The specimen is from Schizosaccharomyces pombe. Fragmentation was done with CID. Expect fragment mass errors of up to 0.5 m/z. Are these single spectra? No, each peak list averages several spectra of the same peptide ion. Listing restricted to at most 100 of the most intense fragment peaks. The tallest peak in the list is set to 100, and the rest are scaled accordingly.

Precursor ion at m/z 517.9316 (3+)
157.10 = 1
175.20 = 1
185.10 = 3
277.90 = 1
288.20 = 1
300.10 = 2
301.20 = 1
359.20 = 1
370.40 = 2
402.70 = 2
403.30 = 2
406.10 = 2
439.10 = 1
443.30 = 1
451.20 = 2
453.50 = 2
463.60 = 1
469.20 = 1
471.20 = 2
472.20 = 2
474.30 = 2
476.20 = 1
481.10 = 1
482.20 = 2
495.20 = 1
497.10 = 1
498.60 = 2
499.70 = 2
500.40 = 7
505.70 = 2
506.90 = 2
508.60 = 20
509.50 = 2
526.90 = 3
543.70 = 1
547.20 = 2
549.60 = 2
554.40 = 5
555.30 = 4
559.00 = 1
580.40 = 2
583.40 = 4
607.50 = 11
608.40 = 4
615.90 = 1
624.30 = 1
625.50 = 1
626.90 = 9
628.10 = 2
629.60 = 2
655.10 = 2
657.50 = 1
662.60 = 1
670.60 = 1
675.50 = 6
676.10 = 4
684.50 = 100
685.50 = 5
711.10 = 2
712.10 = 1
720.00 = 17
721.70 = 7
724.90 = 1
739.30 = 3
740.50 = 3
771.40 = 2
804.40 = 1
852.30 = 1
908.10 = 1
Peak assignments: y4 580.40 | y8++ 526.90 | y9++ +L 583.40 | y10++ +S 626.90 | y11++ +D 684.50 | y12++ +A 720.00 | b2 +LA 185.10 | b5 +DSL 500.40 | y11-H2O++ 675.50 | y12-H2O++ 711.10
Candidates:
1. LADSLFTSHEYLR (confidence 0.99)
PTMs: none
Theoretical neutral mass: 1550.7729 Da
Intensity explained: 53%
Protein match: Pdp3-interacting factor 2 (ptf2, O60127)
Residues: 76-88
Species: Schizosaccharomyces pombe
Order taken from the database: F6-H9, E10-R13